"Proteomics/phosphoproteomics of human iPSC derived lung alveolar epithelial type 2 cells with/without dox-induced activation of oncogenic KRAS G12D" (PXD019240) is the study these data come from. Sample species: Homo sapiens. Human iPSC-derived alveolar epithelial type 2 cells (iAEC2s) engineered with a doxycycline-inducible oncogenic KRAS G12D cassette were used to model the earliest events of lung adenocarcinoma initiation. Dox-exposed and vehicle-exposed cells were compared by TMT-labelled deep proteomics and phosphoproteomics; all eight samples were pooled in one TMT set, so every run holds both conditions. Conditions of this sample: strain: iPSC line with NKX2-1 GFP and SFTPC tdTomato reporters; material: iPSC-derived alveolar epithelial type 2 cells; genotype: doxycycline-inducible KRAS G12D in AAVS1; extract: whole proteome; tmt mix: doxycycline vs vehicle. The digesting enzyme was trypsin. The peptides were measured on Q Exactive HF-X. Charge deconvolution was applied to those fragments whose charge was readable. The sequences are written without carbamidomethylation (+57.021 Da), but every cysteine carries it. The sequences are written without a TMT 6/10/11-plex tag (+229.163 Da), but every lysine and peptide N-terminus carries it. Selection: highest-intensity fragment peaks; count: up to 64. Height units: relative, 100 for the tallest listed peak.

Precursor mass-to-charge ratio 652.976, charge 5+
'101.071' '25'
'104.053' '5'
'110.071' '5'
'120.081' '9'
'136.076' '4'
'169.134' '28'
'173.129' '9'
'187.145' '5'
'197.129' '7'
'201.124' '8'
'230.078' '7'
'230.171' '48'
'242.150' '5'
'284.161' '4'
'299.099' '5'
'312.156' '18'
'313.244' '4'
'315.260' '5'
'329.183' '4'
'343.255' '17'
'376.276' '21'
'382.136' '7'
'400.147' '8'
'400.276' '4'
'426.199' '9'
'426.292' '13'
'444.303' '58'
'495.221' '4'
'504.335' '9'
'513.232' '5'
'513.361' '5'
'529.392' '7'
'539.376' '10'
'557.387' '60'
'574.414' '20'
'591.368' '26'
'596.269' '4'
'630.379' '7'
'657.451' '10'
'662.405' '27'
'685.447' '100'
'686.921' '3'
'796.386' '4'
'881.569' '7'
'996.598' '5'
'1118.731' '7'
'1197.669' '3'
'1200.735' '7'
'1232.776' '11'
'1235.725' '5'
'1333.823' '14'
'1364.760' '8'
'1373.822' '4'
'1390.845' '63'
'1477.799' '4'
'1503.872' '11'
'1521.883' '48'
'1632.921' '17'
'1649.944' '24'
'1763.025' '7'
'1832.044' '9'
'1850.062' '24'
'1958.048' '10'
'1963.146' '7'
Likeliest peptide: LTLQPVDNSTISLQMGTNKVASQK, 0.99
Modified residues: only the fixed ones
Molecular formula: C133[13C]12H249N34[15N]3O44S
Calculated mass: 3259.8418 Da
Intensity explained: 87%
Backbone bonds with an ion: 20 of 23
From protein: Calponin-3 (CNN3, Q15417)
Location: 233-256
Observed mass: 3259.844 Da
Stretches of unproven order: P5-V6, N8-S9, K19-V20
Peak annotations:
imm. Q: 101.07
imm. M: 104.05
int PV-CO: 169.13
int IS-CO: 173.13
int PV: 197.13
int IS: 201.12
int DN: 230.08
tag ion: 230.17
int LQ: 242.15
int PVD: 312.16
a1+: 315.26
int SLQ: 329.18
b1+: 343.26
y1+: 376.28
int PVDN: 426.20
b2-H2O+: 426.29
b2+: 444.30
y2+: 504.34
int PVDNS: 513.23
a3+: 529.39
b3-H2O+: 539.38
b3+: 557.39
y3+: 591.37
int GTNK: 630.38
a4+: 657.45
y4+: 662.41
b4+: 685.45
y9-H2O++: 686.92
b6+: 881.57
b7+: 996.60
y6+: 1118.73
b9+: 1197.67
y7+: 1232.78
y8+: 1333.82
y9-NH3+: 1373.82
y9+: 1390.85
y10-H2O+: 1503.87
y10+: 1521.88
y11-NH3+: 1632.92
y11+: 1649.94
y12+: 1763.03
y13-H2O+: 1832.04
y13+: 1850.06
y14+: 1963.15